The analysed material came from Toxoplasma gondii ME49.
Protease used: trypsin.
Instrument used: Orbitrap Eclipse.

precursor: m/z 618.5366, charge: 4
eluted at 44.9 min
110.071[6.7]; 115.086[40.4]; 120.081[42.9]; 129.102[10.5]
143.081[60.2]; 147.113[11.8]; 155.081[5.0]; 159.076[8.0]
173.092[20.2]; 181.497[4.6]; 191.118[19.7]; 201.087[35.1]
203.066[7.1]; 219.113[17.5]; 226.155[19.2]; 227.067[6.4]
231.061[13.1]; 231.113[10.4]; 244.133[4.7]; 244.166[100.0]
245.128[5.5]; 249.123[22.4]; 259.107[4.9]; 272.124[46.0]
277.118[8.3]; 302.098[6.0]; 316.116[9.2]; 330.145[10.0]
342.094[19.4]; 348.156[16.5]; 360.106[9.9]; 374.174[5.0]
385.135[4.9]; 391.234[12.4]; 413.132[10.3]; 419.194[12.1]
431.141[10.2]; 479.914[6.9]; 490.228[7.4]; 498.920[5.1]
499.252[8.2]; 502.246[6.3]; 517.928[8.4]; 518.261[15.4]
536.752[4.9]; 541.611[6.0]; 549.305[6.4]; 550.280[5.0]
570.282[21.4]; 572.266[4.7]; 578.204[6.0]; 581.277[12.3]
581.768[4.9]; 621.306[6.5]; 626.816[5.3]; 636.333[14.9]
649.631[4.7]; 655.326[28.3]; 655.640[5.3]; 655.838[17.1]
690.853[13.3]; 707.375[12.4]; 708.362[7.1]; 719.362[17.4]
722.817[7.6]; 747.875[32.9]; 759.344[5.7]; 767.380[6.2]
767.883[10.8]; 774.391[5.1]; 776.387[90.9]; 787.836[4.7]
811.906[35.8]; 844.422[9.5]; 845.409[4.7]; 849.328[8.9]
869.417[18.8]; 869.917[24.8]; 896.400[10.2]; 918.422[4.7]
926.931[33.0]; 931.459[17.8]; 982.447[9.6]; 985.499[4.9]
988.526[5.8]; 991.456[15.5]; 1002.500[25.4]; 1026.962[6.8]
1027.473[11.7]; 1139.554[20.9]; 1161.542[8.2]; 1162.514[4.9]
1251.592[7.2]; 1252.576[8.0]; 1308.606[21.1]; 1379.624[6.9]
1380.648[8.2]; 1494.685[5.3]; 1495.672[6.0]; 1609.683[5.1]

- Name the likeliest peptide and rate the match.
  AAEFAEDDAGGGAGLHASHASSAFPK - firm, 99%

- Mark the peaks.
  244.17: y2; 776.39: y17^2; 143.08: b2; 272.12: b3; 120.08: imm(F); 115.09: a2; 811.91: y18^2; 201.09: internal AE; 926.93: y20^2; 747.88: y16^2; 655.33: y13^2; 1002.50: y10; 869.92: y19^2+i; 249.12: internal EF-28; 570.28: y11^2; 1139.55: y11; 173.09: internal AE-28; 191.12: internal FA-28; 342.09: internal EDD-18; 226.16: y2-18; 869.42: y19^2; 931.46: y9; 219.11: internal FA; 719.36: y15^2; 348.16: internal AEF; 991.46: y21^2; 518.26: y17^3+i; 636.33: y6; 690.85: y14^2; 231.06: internal DD; 707.38: y7; 391.23: y3; 419.19: b4; 147.11: y1; 1027.47: y22^2+i; 767.88: y17-17^2; 129.10: y1-18; 431.14: internal AEDD; 330.15: internal AEF-18; 360.11: internal EDD; 982.45: y21-18^2; 844.42: y8; 316.12: internal AED; 849.33: b8; 517.93: y17^3; 277.12: internal EF; 499.25: y16^3+i; 159.08: internal AS; 490.23: b5; 203.07: internal DD-28; 479.91: y15^3; 1026.96: y22^2; 110.07: imm(H); 549.31: y5; 767.38: y17-18^2; 302.10: internal DDA; 541.61: y18^3; 245.13: internal FP; 626.82: y12^2; 498.92: y16^3; 1609.68: b18-18; 259.11: internal EF-18; 244.13: a3; 918.42: y20-17^2

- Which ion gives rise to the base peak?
  For m/z 244.166, the assignment is y2: the last 2 residues (PK), charge 1+.